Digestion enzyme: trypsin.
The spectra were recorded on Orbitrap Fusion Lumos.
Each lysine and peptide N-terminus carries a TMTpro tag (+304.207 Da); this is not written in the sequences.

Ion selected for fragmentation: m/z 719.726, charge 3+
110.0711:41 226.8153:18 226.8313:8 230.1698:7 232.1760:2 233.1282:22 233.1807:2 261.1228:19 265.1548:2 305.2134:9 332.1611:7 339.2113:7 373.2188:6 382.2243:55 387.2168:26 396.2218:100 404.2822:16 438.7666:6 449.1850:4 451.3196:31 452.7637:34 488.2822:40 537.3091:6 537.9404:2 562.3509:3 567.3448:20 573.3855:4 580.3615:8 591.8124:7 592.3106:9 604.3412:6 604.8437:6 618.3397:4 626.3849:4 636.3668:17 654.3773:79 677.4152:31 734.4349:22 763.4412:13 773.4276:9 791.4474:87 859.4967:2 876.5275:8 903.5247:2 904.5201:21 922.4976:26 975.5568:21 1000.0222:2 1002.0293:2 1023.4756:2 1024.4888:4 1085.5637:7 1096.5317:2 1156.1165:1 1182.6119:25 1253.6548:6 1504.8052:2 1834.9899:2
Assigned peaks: y1+ +K (451.3196); y2+ +E (580.3615); y3+ +P (677.4152); y3++ (339.2113); y4+ +G (734.4349); y6+ +MG (922.4976); y7+ +Y (1085.5637); y8+ +P (1182.6119); y8++ (591.8124); y9+ +A (1253.6548); b1+ +V (404.2822); b2+ +Y (567.3448); b3+ +S (654.3773); b4++ +H (396.2218); b5+ +I (904.5201); b5++ (452.7637); b6+ +A (975.5568); b6++ (488.2822); b8++ +PY (618.3397); y2-H2O+ (562.3509); b3-H2O+ (636.3668); b4-H2O+ (773.4276); b4-H2O++ (387.2168); a3+ (626.3849); a5+ (876.5275); int. PY-CO (233.1282); int. PY (261.1228); int. APY (332.1611); int. PYMG (449.1850); imm H (110.0711); cleaved tag (305.2134); y8++ 13C (592.3106)
Interpretation: VYSHIAPYMGGPEK [almost certain, 99%]
PTMs: only the fixed ones | Chemical formula: C87[13C]14H155N19[15N]4O26S | Theoretical neutral mass: 2156.1585 Da | Matched intensity: 73%